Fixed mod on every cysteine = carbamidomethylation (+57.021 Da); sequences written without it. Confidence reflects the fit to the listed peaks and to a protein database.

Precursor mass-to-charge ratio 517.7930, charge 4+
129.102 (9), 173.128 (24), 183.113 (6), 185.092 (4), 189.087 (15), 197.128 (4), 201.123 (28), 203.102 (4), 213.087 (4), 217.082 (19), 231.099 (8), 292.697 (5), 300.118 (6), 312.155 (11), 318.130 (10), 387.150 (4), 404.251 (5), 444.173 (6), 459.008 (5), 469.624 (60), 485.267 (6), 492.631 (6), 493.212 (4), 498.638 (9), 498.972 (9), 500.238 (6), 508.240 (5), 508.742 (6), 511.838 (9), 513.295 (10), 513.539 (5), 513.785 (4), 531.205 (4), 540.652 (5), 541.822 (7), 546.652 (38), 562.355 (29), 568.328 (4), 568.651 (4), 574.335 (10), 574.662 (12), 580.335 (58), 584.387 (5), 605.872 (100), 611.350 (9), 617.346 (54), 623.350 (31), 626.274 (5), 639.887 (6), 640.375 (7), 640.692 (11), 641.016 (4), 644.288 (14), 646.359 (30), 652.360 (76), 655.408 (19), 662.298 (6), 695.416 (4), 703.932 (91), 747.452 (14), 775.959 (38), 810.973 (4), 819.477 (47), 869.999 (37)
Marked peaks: y1-18 129.10; a2 173.13; b2-18 183.11; int(SP) 185.09; int(TS) 189.09; int(PV) 197.13; b2 201.12; int(ET-28) 203.10; int(ET-18) 213.09; int(SE) 217.08; int(ET) 231.10; y5^2 292.70; int(SET-18) 300.12; b3-18 312.16; int(SET) 318.13; y11^3 404.25; y13^3 469.62; y14^3 498.64; y14^3 13C 498.97; b5-18 500.24; y9^2 511.84; prec-18^4 513.30; prec-17^4 513.54; prec-17^4 13C 513.79; y16^3 546.65; y10^2 562.36; y17^3 580.34; y5 584.39; y11^2 605.87; y18^3 623.35; b7-18 644.29; y19^3 652.36; y12^2 655.41; b7 662.30; y13-17^2 695.42; y13^2 703.93; y14^2 747.45; y15^2 775.96; y16^2 819.48; y17^2 870.00
Proposed peptide: ISETSGSPVSTGRPKPLARK (prob. 0.99)
Modifications: none
Molecular formula: C88H154N28O29
Theoretical neutral mass: 2067.1437 Da
Cleavages seen: 12 of 19
Observed mass: 2067.143 Da
Stretches of unproven order: G12-K15, P16-K20

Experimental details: Experimental condition: run type: standard. Which fragmentation method? HCD. The sample consists of synthetic peptides.